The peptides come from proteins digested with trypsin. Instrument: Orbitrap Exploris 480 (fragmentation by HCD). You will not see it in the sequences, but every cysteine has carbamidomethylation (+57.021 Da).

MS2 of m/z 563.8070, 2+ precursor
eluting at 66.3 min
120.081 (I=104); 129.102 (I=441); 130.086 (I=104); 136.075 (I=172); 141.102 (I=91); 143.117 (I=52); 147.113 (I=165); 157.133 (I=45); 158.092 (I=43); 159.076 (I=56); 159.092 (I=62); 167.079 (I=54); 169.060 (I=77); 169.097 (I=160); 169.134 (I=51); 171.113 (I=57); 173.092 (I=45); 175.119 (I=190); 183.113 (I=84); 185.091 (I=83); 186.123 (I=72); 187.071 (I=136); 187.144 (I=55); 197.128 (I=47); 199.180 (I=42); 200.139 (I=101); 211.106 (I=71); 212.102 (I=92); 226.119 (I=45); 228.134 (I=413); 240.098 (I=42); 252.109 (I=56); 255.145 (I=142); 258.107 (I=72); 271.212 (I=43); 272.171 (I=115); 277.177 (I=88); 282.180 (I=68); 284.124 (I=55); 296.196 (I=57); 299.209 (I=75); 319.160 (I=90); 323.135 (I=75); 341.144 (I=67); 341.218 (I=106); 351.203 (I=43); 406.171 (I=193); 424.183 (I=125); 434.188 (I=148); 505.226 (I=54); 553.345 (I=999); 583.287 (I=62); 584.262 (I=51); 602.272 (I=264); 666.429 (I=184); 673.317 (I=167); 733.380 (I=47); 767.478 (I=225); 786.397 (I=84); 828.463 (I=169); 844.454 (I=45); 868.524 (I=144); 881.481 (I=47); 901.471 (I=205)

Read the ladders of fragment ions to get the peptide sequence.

Charge 2+ and m/z 563.8070 put the neutral mass of the precursor at 1125.599 Da.

y series read C-terminus first; origin at water plus a proton (19.018):
y1 147.113: +128.095 = K
y3 319.160: +172.047 = a gap, perhaps D + G
y4 434.188: +115.028 = maybe D
y5 505.226: +71.038 = A
y6 602.272: +97.046 = P
y7 673.317: +71.045 = A
y8 786.397: +113.080 = L/I
Last y ion to MH+: 340.21 = residues left unassigned

With a proton (1.007) as the starting point, the b ladder from the N-terminus reads:
b2 228.134: +227.127 = a gap, perhaps A + R, or L/I + N, or Q + V
b3 341.218: +113.084 = L/I

Result: (227.127 Da)LLAPA(115.028 Da)(172.047 Da)K, incomplete where a mass is shown. Leu and Ile weigh the same, so both are written L.

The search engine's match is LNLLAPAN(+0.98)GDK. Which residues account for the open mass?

LN accounts for the 227.127 gap (calc. 227.127).
N(+0.98) accounts for the 115.028 gap (calc. 115.027).
GD accounts for the 172.047 gap (calc. 172.048).
Total: 1125.603 Da calculated, 1125.599 Da from the precursor.

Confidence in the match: very strong, 98%
Annotated peaks: y1-H2O at 129.102, b2 at 228.134, y6 at 602.272, y7 at 673.317, y1 at 147.113, y4 at 434.188, b3 at 341.218, y1-NH3 at 130.086, a2 at 200.139, y3 at 319.160, y8 at 786.397, b2-NH3 at 211.106, internal LAP at 282.180, internal PAN(+0.98)G at 341.144, internal PAN(+0.98) at 284.124, y5 at 505.226, y6-H2O at 584.262, y9-H2O at 881.481